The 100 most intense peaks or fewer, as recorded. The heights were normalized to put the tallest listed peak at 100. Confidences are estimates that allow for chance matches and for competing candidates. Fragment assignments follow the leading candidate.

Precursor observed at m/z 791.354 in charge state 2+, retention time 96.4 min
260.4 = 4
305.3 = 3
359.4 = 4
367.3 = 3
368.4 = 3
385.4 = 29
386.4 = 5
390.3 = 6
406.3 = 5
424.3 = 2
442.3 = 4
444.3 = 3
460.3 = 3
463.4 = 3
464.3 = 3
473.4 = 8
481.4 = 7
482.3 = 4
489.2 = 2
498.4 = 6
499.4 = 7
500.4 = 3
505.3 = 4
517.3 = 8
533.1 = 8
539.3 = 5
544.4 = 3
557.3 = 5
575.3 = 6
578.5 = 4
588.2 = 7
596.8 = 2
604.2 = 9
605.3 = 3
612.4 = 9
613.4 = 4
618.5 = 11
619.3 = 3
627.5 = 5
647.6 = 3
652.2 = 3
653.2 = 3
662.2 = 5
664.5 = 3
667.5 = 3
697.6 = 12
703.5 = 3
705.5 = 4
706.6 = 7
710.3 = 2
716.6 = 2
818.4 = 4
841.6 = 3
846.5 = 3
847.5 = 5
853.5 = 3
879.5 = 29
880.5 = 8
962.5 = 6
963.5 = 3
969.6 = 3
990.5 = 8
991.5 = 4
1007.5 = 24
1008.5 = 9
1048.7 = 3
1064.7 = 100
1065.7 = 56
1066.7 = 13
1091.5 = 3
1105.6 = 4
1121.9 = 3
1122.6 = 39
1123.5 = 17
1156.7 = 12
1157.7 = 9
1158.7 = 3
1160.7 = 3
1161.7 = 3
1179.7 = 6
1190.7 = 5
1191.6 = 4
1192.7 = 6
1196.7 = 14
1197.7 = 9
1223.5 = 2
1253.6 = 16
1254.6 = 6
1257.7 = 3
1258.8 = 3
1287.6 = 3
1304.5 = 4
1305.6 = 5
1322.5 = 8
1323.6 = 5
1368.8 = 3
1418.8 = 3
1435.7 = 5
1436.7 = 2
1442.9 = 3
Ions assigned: y2 at 260.4, y3 at 359.4, b5-H2O at 442.3, b5 at 460.3, y4 at 473.4, b6-H2O at 557.3, b6 at 575.3, y5 at 604.2, y5 isotope at 605.3, y10-H2O 2+ at 618.5, y12-H2O 2+ at 697.6, b8 at 818.4, y7 at 879.5, y7 isotope at 880.5, y8-NH3 at 990.5, y8-NH3 isotope at 991.5, y8 at 1007.5, y8 isotope at 1008.5, b10-H2O at 1091.5, y9-NH3 at 1105.6, y9 at 1122.6, y9 isotope at 1123.5, b11 at 1223.5, y10 at 1253.6, y10 isotope at 1254.6, b12-H2O at 1304.5, b12-NH3 at 1305.6, b12 at 1322.5, b12 isotope at 1323.6, b13 at 1435.7, b13 isotope at 1436.7
Peptide: LGGTMDQDC[+57.0215]MNVLK, probability 0.99
Mods: carbamidomethylation on C9
Molecular formula: C63H108N18O23S3
Monoisotopic mass: 1580.6997 Da
Explained intensity: 36%
Backbone bonds with an ion: 10 of 13
Observed mass: 1580.693 Da
Residues whose order the peaks leave open: L1-T4

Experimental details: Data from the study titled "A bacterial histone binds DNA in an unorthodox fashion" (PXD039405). The sample: organism: Bdellovibrio bacteriovorus; material: cells; extract: sucrose gradient top fraction (soluble cytosolic proteins); method: LTQ Orbitrap Velos, CID, 120 min stepped gradient. Digestion of the proteins employed trypsin. Fragmentation was carried out by CID. The fragment scans are low resolution (about ±0.5 m/z).